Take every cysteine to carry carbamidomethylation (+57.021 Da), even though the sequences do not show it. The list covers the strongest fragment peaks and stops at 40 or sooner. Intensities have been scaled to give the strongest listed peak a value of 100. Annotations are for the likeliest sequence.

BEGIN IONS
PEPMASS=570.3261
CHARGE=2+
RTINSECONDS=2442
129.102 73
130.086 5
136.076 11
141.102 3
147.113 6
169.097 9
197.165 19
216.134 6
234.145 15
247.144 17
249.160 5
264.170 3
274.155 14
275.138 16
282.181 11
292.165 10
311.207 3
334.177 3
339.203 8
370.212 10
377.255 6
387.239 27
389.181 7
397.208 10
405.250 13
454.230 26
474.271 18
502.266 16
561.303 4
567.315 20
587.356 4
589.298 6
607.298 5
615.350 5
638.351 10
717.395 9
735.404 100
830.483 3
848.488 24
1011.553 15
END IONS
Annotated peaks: 129.102 -> y1-H2O, 130.086 -> y1-NH3, 136.076 -> imm(Y), 141.102 -> int. PA-CO, 147.113 -> y1, 169.097 -> int. PA, 216.134 -> y2-H2O, 234.145 -> y2, 264.170 -> a2, 274.155 -> b2-H2O, 275.138 -> b2-NH3, 282.181 -> int. LPA, 292.165 -> b2, 334.177 -> int. LGY, 339.203 -> int. PALG, 377.255 -> a3, 387.239 -> b3-H2O, 397.208 -> y3, 405.250 -> b3, 454.230 -> y4, 502.266 -> int. PALGY, 567.315 -> y5, 589.298 -> int. PALGYS, 638.351 -> y6, 717.395 -> y7-H2O, 735.404 -> y7, 830.483 -> y8-H2O, 848.488 -> y8, 1011.553 -> y9
Suggested sequence: KYLPALGYSK
Chance of being right: 0.99
Formula: C55H86N12O14
Calculated monoisotopic mass: 1138.6386 Da
Error: -0.9 ppm
Explained intensity: 83%
From protein: Tyrosine--tRNA ligase, cytoplasmic (YARS1, P54577)
Location: 197-206
Measured neutral mass: 1138.638 Da
Residues the ladder does not order: none

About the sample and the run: The sample comes from Homo sapiens. These are HCD spectra.